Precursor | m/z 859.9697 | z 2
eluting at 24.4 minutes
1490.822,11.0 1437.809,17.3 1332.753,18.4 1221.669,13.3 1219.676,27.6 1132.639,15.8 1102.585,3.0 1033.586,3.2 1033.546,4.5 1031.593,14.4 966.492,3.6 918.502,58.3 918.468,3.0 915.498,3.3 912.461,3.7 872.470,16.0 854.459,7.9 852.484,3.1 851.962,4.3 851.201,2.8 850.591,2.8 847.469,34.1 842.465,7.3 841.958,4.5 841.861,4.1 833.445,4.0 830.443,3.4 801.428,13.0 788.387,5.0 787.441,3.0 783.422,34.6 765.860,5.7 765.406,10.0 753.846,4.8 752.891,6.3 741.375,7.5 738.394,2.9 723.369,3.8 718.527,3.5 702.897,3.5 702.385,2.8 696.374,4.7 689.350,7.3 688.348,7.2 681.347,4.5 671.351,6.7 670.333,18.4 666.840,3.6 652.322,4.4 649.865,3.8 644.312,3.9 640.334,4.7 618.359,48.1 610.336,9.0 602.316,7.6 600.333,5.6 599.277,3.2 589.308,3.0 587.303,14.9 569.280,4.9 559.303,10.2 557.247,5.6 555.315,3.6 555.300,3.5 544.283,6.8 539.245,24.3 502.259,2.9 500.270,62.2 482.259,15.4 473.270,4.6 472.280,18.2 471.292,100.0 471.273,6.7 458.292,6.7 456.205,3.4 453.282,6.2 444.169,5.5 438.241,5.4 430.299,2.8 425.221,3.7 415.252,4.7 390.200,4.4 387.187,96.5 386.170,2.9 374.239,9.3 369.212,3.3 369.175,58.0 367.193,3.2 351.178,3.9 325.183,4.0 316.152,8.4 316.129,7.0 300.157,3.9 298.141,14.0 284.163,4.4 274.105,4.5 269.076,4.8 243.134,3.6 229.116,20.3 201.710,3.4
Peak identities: 374.239 (y3 +NLK) | 471.292 (y4 +P) | 618.359 (y5 +F) | 847.469 (y7 +QT) | 918.502 (y8 +A) | 1031.593 (y9 +L) | 1132.639 (y10 +T) | 1219.676 (y11 +S) | 610.336 (y11++) | 1332.753 (y12 +I) | 702.385 (y13++ +A) | 1490.822 (y14 +S) | 229.116 (b2 +DI) | 316.152 (b3 +S) | 387.187 (b4 +A) | 500.270 (b5 +I) | 587.303 (b6 +S) | 688.348 (b7 +T) | 801.428 (b8 +L) | 872.470 (b9 +A) | 453.282 (y4-H2O) | 830.443 (y7-NH3) | 298.141 (b3-H2O) | 369.175 (b4-H2O) | 482.259 (b5-H2O) | 670.333 (b7-H2O) | 783.422 (b8-H2O) | 854.459 (b9-H2O) | 415.252 (int. ISTL)
Call: DISAISTLAQTFPNLK
Match confidence: high, 99%
Share of listed intensity explained: 66%
Bond coverage: 11 of 15
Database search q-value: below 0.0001
Protein: mRNA export factor MEX67 (MEX67, Q99257)
Residues: 176-191
Taxon: Saccharomyces cerevisiae
Measured neutral mass: 1717.925 Da
Residues the ladder does not order: D1-I2, Q10-T11, N14-K16

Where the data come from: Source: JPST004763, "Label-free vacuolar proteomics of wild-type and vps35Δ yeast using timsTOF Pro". The sample was sourced from Saccharomyces cerevisiae. The sample: strain: BY4741; material: isolated vacuoles; genotype: vps35 deletion; time: stationary phase. Enzyme: trypsin. These spectra were measured on timsTOF Pro.